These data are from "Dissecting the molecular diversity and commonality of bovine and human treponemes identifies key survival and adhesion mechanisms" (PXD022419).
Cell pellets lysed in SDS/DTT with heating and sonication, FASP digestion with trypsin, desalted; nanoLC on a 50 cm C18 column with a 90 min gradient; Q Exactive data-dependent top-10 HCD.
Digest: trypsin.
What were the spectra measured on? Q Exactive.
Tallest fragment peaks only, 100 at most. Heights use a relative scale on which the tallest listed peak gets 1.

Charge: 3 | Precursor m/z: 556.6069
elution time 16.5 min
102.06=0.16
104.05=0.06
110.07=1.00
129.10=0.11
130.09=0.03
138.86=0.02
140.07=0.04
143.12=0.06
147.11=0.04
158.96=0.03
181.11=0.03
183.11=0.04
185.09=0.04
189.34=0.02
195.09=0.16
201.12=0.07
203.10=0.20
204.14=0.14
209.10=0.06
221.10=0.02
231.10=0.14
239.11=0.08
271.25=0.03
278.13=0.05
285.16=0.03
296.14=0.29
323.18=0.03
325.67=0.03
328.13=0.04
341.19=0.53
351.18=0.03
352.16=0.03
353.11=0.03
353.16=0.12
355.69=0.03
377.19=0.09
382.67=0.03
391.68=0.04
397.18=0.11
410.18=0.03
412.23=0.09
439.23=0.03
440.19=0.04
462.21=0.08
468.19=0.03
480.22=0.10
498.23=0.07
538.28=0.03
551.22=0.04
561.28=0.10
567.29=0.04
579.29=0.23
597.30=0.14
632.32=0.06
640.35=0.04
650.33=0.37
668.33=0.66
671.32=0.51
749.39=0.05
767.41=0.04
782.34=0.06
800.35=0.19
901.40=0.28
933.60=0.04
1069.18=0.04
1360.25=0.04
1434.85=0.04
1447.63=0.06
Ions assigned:
147.11,y1+
204.14,y2+
341.19,y3+
412.23,y4+
671.32,y7+
800.35,y8+
901.40,y9+
296.14,b3+
397.18,b4+
498.23,b5+
597.30,b6+
668.33,b7+
767.41,b8+
129.10,y1-H2O+
130.09,y1-NH3+
323.18,y3-H2O+
538.28,y6-H2O+
782.34,y8-H2O+
391.68,y8-H2O++
278.13,b3-H2O+
480.22,b5-H2O+
579.29,b6-H2O+
650.33,b7-H2O+
325.67,b7-H2O++
749.39,b8-H2O+
640.35,a7+
181.11,int AH-CO
183.11,int TV-H2O
185.09,int TT-H2O
195.09,int GH
201.12,int TV
203.10,int TT
209.10,int AH
221.10,int HT-H2O
231.10,int TE
239.11,int HT
353.16,int GSAH
102.06,imm. E
110.07,imm. H
Candidate sequences:
1. TGHTTVAVTEDGSAHGK (confidence 0.99)
PTMs: none
Precursor error: +4.7 ppm
Backbone bonds with an ion: 12 of 16
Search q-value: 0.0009